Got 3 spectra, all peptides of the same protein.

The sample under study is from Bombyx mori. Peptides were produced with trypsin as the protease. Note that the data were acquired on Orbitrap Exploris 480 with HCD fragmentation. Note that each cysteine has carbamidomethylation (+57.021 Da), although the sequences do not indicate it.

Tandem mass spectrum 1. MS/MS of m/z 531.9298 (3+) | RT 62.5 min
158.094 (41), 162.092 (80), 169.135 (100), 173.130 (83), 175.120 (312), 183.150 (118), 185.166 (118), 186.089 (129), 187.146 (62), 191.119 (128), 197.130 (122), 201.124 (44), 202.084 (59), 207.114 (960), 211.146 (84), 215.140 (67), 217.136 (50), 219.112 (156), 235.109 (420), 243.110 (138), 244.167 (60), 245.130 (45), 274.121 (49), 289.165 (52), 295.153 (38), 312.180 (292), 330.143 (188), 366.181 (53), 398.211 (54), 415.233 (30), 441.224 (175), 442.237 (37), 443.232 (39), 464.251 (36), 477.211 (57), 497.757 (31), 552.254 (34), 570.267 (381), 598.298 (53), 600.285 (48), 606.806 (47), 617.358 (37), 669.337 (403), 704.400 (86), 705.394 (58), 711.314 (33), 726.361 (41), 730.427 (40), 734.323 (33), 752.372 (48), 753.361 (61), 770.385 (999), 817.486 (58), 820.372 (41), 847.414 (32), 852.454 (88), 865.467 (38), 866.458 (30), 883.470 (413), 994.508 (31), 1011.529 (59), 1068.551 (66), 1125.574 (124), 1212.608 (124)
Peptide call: YAFSGGQITVEEHR
Match confidence: very strong, 99%
Labelled peaks:
- y1-NH3, 158.094
- internal-TV-CO, 173.130
- y1, 175.120
- internal-GQ, 186.089
- internal-IT-CO, 187.146
- internal-IT-H2O, 197.130
- internal-TV, 201.124
- internal-SGG, 202.084
- a2, 207.114
- internal-IT, 215.140
- b2, 235.109
- internal-GGQ, 243.110
- y2-NH3, 295.153
- y2, 312.180
- internal-SGGQ, 330.143
- y3, 441.224
- y7 2+, 442.237
- y8-NH3 2+, 497.757
- y4-H2O, 552.254
- y4, 570.267
- y11-NH3 2+, 598.298
- y11 2+, 606.806
- y5, 669.337
- b7, 711.314
- y6-H2O, 752.372
- y6-NH3, 753.361
- y6, 770.385
- y7-H2O, 865.467
- y7, 883.470
- y8-NH3, 994.508
- y8, 1011.529
- y9, 1068.551
- y10, 1125.574
- y11, 1212.608

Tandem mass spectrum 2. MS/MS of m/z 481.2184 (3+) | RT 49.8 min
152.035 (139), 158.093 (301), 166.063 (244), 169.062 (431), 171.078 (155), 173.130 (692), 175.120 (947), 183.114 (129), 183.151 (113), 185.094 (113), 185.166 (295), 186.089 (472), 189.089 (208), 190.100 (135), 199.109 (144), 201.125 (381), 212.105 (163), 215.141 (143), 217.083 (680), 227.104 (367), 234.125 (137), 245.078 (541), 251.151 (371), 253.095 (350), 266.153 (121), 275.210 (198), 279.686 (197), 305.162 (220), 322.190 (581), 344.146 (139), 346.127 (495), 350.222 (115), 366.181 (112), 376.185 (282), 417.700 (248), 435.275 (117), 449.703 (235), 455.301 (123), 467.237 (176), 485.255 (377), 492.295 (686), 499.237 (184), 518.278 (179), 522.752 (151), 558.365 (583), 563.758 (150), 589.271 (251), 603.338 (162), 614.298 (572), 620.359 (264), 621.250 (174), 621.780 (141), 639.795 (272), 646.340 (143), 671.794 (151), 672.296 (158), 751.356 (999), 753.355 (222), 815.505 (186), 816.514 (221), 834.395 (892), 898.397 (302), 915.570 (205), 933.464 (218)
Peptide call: VTDEVM[+15.9949]HEYFR
Match confidence: strong, 90%
Labelled peaks:
- y1-NH3, 158.093
- a2, 173.130
- y1, 175.120
- b2-H2O, 183.114
- b2, 201.125
- y2-NH3, 305.162
- y2, 322.190
- internal-DEV, 344.146
- internal-TDE, 346.127
- y5 2+, 376.185
- y6-CH4SO 2+, 417.700
- y6 2+, 449.703
- y7-CH4SO 2+, 467.237
- y3, 485.255
- y7 2+, 499.237
- y8 2+, 563.758
- y4, 614.298
- y10-CH4SO 2+, 639.795
- y10 2+, 671.794
- y10 2+ isotope, 672.296
- y5, 751.356
- y6-CH4SO, 834.395
- y6, 898.397
- y7-CH4SO, 933.464

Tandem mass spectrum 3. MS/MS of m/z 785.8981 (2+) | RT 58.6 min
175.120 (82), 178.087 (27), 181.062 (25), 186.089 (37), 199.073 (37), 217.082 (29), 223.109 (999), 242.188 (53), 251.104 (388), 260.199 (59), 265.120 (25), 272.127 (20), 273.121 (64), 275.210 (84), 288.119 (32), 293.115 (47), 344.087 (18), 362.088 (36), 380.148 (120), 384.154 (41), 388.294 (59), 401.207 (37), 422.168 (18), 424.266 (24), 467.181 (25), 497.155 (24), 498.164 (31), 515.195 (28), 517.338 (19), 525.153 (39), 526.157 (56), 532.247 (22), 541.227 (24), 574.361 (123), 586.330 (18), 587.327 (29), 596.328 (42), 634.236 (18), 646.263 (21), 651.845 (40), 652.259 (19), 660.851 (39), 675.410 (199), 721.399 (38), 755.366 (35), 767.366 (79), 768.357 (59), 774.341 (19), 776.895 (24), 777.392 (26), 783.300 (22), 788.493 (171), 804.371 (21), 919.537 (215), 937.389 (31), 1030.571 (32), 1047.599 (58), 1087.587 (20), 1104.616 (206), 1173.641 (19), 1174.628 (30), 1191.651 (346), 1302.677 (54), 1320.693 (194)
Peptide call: SYESGQMLTGELKK
Match confidence: very strong, 99%
Labelled peaks:
- internal-GQ, 186.089
- internal-ES-H2O, 199.073
- internal-ES, 217.082
- a2, 223.109
- internal-LK, 242.188
- b2, 251.104
- internal-YE-CO, 265.120
- internal-SGQ, 273.121
- y2, 275.210
- internal-TGE, 288.119
- internal-YE, 293.115
- b3, 380.148
- y3, 388.294
- internal-LTGE, 401.207
- b4, 467.181
- y4, 517.338
- y5, 574.361
- y11-H2O 2+, 587.327
- y11 2+, 596.328
- y12-H2O 2+, 651.845
- b6, 652.259
- y12 2+, 660.851
- y6, 675.410
- prec-H2O 2+, 776.895
- prec-NH3 2+, 777.392
- b7, 783.300
- y7, 788.493
- y8, 919.537
- y9-NH3, 1030.571
- y9, 1047.599
- y10-NH3, 1087.587
- y10, 1104.616
- y11-H2O, 1173.641
- y11-NH3, 1174.628
- y11, 1191.651
- y12-H2O, 1302.677
- y12, 1320.693

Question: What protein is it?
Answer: Tryptophan--tRNA ligase, cytoplasmic (A0A8R1WEP8).

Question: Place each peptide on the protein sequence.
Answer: YAFSGGQITVEEHR (307-320), SYESGQMLTGELKK (351-364), VTDEVMHEYFR (384-394).

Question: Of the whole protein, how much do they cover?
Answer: 10% of the protein: 39 of 400 residues.